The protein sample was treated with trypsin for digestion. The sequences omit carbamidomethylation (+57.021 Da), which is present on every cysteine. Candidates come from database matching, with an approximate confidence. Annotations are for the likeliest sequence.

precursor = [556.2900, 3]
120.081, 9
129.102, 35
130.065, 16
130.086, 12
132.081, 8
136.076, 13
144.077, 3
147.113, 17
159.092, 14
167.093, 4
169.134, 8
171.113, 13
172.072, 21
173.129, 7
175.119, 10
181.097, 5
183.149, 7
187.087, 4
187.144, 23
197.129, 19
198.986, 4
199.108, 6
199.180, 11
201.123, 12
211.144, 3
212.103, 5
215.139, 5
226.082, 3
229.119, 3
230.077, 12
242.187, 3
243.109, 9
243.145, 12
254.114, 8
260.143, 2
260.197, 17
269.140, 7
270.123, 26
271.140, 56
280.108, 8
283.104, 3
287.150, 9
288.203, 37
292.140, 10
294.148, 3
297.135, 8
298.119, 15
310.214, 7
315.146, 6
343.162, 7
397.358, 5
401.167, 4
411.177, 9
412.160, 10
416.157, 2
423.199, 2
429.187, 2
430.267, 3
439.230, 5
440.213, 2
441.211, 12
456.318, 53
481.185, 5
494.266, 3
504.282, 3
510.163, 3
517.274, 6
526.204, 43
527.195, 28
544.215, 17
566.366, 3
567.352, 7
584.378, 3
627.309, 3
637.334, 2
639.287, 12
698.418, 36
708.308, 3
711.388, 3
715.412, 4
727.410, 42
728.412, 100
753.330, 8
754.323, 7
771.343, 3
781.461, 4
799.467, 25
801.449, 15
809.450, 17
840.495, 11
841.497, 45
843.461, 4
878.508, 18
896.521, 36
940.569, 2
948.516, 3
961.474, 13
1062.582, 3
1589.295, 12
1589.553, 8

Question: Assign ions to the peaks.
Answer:
- 129.102: y1-H2O
- 130.086: y1-NH3
- 147.113: y1
- 159.092: imm W
- 242.187: y2-H2O
- 260.197: y2
- 287.150: a2
- 297.135: b2-H2O
- 298.119: b2-NH3
- 310.214: int. PVI
- 315.146: b2
- 343.162: int. NDI
- 411.177: b3-H2O
- 412.160: b3-NH3
- 416.157: int. WND
- 429.187: b3
- 439.230: int. NQPV
- 440.213: int. DINP
- 441.211: int. PTNQ
- 456.318: y4
- 526.204: b4-H2O
- 544.215: b4
- 567.352: y5-NH3
- 584.378: y5
- 637.334: int. PTNQPV
- 639.287: b5-H2O
- 698.418: y6
- 753.330: b6-H2O
- 771.343: b6
- 781.461: y7-H2O
- 799.467: y7
- 878.508: y8-H2O
- 896.521: y8

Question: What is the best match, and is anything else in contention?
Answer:
1) QWNDINPTNQPVIK (prob. 99%)